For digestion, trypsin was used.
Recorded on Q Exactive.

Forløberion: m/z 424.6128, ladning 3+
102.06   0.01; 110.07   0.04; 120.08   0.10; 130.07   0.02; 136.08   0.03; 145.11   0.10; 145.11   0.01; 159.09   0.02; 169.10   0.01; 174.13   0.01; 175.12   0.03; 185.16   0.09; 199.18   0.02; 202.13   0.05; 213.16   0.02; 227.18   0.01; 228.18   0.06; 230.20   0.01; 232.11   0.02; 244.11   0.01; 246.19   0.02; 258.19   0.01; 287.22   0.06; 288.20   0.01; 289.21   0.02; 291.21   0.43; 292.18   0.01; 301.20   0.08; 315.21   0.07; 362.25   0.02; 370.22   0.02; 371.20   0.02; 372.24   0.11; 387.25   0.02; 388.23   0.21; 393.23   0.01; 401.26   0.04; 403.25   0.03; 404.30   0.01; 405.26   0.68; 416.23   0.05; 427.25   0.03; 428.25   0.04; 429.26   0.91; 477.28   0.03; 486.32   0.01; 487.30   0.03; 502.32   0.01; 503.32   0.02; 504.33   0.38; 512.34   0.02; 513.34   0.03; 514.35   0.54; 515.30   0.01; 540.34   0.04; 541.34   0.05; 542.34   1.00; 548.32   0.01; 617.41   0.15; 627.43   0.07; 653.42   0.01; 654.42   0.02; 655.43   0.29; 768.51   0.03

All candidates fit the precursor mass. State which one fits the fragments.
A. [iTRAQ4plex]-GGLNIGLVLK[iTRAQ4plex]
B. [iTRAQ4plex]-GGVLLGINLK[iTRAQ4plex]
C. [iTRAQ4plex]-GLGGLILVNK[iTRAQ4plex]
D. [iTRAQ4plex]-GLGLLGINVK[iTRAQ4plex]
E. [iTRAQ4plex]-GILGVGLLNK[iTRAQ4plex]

Select C ([iTRAQ4plex]-GLGGLILVNK[iTRAQ4plex]).

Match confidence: confident
Matched peaks:
m/z 145.11: whole tag
m/z 174.13: a1
m/z 185.16: int(LV-28)
m/z 199.18: int(LI-28)
m/z 202.13: b1
m/z 213.16: int(LV)
m/z 227.18: int(LI)
m/z 287.22: a2
m/z 291.21: y1
m/z 315.21: b2
m/z 372.24: b3
m/z 387.25: y2-18
m/z 388.23: y2-17
m/z 401.26: a4
m/z 405.26: y2
m/z 429.26: b4
m/z 486.32: y3-18
m/z 487.30: y3-17
m/z 504.33: y3
m/z 514.35: a5
m/z 542.34: b5
m/z 617.41: y4
m/z 627.43: a6
m/z 655.43: b6
m/z 768.51: b7